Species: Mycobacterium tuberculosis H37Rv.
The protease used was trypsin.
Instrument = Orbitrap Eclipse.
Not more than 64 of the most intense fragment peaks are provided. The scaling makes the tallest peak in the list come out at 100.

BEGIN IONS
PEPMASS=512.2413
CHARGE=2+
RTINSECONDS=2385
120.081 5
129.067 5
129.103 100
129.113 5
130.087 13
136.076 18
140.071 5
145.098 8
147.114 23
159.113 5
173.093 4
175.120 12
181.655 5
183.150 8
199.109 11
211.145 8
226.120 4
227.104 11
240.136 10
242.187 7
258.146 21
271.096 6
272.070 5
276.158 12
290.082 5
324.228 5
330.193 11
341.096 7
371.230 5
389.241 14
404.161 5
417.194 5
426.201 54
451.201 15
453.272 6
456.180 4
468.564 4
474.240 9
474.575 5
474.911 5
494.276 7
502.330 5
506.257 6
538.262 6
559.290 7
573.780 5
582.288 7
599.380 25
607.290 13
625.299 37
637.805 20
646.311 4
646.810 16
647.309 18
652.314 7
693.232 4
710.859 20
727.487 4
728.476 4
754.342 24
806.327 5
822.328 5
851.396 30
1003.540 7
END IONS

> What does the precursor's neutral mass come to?
That works out to 1022.468 Da: (m/z − 1.00728) × 2.

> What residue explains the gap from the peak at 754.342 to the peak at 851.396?
For a gap of 97.054, the match is proline (P), with residue mass 97.053.

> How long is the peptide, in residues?
9 residues in total.

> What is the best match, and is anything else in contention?
  ATPESFTDR (firm)

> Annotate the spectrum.
175.12 -> y1 | 538.26 -> y4 | 625.30 -> y5 | 754.34 -> y6 | 851.40 -> y7 | 426.20 -> y7++ | 173.09 -> b2 | 607.29 -> y5-H2O | 417.19 -> y7-H2O++ | 145.10 -> a2 | 120.08 -> imm F | 129.11 -> imm R
Apparently also in the isolation window: LKEC(+57.02)C(+57.02)DKPLLEK (3+), giving 147.11 -> y1 | 242.19 -> b2 | 276.16 -> y2 | 371.23 -> b3 | 389.24 -> y3 | 502.33 -> y4 | 599.38 -> y5 | 806.33 -> b6